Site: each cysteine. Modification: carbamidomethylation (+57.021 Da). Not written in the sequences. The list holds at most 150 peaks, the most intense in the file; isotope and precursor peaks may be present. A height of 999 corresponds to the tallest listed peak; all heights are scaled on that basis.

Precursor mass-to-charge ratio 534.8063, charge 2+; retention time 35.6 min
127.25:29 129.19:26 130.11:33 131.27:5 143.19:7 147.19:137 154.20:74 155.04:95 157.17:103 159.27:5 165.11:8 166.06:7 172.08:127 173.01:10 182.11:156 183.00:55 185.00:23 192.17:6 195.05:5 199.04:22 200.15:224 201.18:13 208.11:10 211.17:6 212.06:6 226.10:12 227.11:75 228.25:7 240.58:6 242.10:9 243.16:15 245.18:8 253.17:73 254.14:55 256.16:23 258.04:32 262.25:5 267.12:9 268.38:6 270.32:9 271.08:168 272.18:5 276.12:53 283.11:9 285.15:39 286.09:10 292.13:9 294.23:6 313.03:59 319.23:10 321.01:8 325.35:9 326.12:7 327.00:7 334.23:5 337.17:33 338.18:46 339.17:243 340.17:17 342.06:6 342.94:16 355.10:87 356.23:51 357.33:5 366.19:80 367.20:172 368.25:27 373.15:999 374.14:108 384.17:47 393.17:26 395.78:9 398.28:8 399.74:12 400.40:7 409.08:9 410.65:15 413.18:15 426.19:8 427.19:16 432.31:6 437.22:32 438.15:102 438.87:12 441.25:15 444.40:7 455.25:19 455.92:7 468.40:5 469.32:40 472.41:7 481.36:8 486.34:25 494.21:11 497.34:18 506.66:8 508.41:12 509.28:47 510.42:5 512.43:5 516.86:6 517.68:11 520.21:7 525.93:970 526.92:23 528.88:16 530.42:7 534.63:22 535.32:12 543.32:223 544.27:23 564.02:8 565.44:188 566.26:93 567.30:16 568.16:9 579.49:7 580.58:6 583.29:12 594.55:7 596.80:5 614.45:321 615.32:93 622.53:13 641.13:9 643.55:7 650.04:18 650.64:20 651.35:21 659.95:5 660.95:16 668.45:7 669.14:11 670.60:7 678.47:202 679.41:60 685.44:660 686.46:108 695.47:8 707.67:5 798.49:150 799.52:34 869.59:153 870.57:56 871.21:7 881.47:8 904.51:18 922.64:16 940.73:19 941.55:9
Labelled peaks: 147.19 is y1 +K, 276.12 is y2 +E, 373.15 is y3 +P, 486.34 is y4 +I, 543.32 is y5 +G, 614.45 is y6 +A, 685.44 is y7 +A, 798.49 is y8 +I, 869.59 is y9 +A, 200.15 is b2 +QA, 271.08 is b3 +A, 384.17 is b4 +I, 129.19 is y1-H2O, 130.11 is y1-NH3, 469.32 is y4-NH3, 182.11 is b2-H2O, 253.17 is b3-H2O, 366.19 is b4-H2O, 367.20 is b4-NH3, 437.22 is b5-H2O, 509.28 is b6-NH3, 678.47 is b8-H2O, 172.08 is a2, 525.93 is precursor-H2O^2, 368.25 is b4-NH3 13C, 374.14 is y3 13C, 510.42 is b6-NH3 13C, 544.27 is y5 13C, 615.32 is y6 13C, 686.46 is y7 13C, 799.52 is y8 13C, 870.57 is y9 13C
Putative IDs:
1. QAAIAAGIPEK, very high
Modifications: none
Molecular formula: C47H81N13O15
Error: +0.5 ppm
Bond coverage: 9 of 10
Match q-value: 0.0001
Stretches of unproven order: Q1-A2

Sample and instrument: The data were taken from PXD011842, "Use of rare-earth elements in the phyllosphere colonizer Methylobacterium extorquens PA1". Sample origin: Methylorubrum extorquens PA1. Sample details: strain: PA1; material: bacterial cells; setting: in planta (Arabidopsis thaliana phyllosphere). Cleavage enzyme: trypsin. Peptides were fragmented with HCD and the spectra were recorded on Orbitrap Fusion. Fragments were measured at unit resolution, so match them within 0.5 m/z.